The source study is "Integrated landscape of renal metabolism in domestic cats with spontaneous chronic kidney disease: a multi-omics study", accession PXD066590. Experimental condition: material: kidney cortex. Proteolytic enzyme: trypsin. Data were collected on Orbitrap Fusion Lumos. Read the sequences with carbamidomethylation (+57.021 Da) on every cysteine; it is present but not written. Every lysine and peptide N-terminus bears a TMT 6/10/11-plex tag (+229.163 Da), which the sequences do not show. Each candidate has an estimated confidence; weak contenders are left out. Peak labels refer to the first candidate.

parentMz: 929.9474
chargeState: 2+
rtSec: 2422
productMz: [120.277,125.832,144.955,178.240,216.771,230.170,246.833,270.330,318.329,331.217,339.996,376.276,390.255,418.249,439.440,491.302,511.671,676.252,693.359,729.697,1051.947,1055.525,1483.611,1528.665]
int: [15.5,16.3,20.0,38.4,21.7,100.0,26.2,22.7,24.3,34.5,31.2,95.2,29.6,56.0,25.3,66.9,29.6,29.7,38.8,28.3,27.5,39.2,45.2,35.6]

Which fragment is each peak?
376.276,y1
491.302,y2
693.359,y4
1055.525,y7
1528.665,y11
331.217,b1
418.249,b2
1483.611,b11
390.255,a2
230.170,intact tag

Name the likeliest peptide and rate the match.
TSPCETNFSDDK
How sure: 99%

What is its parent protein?
Podocalyxin (PODXL, A0ABI7WQR9), residues 384 to 395.

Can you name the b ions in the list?
b1, b2 and b11.

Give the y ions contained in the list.
y1, y2, y4, y7 and y11.